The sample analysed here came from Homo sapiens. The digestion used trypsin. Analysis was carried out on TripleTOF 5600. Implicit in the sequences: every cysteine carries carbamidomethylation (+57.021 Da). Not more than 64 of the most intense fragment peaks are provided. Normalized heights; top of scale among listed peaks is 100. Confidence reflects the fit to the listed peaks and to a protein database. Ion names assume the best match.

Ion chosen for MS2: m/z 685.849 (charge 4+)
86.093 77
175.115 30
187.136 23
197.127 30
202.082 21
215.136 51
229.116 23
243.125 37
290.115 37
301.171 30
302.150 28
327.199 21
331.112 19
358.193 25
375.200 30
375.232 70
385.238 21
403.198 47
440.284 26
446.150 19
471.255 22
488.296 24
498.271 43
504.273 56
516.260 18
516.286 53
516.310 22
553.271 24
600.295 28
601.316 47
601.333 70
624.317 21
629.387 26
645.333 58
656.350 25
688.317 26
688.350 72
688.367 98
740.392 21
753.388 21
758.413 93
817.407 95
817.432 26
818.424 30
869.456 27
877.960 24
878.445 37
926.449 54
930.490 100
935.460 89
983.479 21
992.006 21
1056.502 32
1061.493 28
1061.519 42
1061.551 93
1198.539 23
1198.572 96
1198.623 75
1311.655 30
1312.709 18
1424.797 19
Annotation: imm. L/I at 86.09, b2-H2O at 197.13, internal-NS at 202.08, b2 at 215.14, internal-ID at 229.12, y5²⁺ at 301.17, y3 at 375.23, b4 at 403.20, internal-DNSE at 446.15, b5-H2O at 498.27, y4 at 504.27, b5 at 516.29, y5 at 601.33, y11²⁺ at 656.35, y6 at 688.37, b7-H2O at 740.39, b7 at 758.41, y7 at 817.41, y16-H2O²⁺ at 926.45, y8 at 930.49, y16²⁺ at 935.46, y17-NH3²⁺ at 983.48, y17²⁺ at 992.01, y18²⁺ at 1056.50, y9 at 1061.52, y10 at 1198.57, y11 at 1311.66
Possible identities: {"ITGMLLEIDNSELLHMLESPESLR": 0.99}
PTMs: none
Chemical formula: C118H198N30O40S2
Monoisotopic mass: 2739.3823 Da
Matched intensity: 56%
Bonds covered: 15 of 23
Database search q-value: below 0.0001
Neutral mass: 2739.367 Da